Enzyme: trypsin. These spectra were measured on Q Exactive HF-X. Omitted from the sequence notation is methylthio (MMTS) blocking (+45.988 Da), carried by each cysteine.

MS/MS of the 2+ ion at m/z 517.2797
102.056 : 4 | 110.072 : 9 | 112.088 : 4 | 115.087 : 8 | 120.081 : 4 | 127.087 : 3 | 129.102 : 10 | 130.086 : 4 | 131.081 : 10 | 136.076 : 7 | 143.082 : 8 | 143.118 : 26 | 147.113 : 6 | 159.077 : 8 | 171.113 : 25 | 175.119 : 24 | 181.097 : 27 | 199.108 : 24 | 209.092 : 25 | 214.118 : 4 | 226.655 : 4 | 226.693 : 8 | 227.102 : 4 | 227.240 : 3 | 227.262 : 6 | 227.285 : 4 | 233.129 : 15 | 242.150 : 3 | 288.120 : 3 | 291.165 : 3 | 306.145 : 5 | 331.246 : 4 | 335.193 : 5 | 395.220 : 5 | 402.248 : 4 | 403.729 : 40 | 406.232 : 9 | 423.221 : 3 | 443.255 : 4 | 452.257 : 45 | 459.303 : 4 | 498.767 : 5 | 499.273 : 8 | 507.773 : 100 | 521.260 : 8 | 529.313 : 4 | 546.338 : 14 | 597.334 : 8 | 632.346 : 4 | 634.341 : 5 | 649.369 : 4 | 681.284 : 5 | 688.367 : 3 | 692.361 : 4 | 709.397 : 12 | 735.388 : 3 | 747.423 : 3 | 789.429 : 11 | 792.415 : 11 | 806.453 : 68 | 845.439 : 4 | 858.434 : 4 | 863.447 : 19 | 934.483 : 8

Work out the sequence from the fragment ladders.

Precursor: m/z 517.2797; charge: 2+; neutral mass: 1032.545 Da.

y ions read from the C-terminal end; the starting point is water plus a proton (19.018):
y1 147.113: +128.095 = K
y3 335.193: +188.080 = possibly G + M, or S + T
y4 406.232: +71.039 = A
y5 521.260: +115.028 = D
y6 634.341: +113.081 = L/I
y7 735.388: +101.047 = T
y8 792.415: +57.027 = G
y9 863.447: +71.032 = A
y10 934.483: +71.036 = A
MH+ - last y ion: 99.07 = V

b series from the N-terminal end, starting value H+ (1.007):
b2 171.113: +170.106 = possibly A + V, or G + L/I
b3 242.150: +71.037 = A

Putting the steps together: VAAGTLDA[188.080 Da]K. This is not a full sequence. L is written for L/I.

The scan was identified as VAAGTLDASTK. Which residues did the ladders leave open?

188.080 Da is ST, whose residues add up to 188.080.
Calculated mass 1032.545 Da; observed 1032.545 Da.

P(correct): 99%
Ions assigned: 147.113 is y1, 335.193 is y3, 406.232 is y4, 521.260 is y5, 634.341 is y6, 735.388 is y7, 792.415 is y8, 863.447 is y9, 934.483 is y10, 171.113 is b2, 242.150 is b3, 129.102 is y1-H2O, 130.086 is y1-NH3, 845.439 is y9-H2O, 423.221 is y9-H2O 2+, 143.118 is a2